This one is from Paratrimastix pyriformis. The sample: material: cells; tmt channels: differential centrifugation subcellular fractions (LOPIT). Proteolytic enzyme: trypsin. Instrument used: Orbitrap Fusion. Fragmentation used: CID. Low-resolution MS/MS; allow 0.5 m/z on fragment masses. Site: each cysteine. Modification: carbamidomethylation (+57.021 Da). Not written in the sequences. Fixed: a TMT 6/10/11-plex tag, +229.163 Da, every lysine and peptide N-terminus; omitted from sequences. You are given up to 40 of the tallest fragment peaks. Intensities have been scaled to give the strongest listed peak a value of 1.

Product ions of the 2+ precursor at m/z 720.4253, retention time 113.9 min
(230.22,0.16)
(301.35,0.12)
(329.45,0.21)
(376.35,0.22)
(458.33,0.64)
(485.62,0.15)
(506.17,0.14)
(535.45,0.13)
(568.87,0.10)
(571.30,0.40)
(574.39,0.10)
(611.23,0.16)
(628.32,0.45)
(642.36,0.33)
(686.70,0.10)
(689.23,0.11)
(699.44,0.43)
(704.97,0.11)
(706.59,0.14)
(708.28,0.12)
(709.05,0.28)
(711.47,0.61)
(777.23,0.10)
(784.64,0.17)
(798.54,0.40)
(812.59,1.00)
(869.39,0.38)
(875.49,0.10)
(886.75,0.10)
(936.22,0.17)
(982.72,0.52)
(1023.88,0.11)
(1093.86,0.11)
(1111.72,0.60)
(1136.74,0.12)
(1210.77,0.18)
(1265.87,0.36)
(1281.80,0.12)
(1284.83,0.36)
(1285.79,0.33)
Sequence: VELAGLPNLER
Conf.: almost certain, 99%
Calculated mass: 1438.8347 Da; Precursor error: +1.0 ppm; Order not shown by the fragments: P7-N8
Peak labels: {"628.32": "y5", "798.54": "y7", "869.39": "y8", "982.72": "y9", "1111.72": "y10", "329.45": "b1", "458.33": "b2", "571.30": "b3", "642.36": "b4", "699.44": "b5", "812.59": "b6", "1023.88": "b8", "1136.74": "b9", "1265.87": "b10", "301.35": "a1", "784.64": "a6", "711.47": "precursor-H2O++"}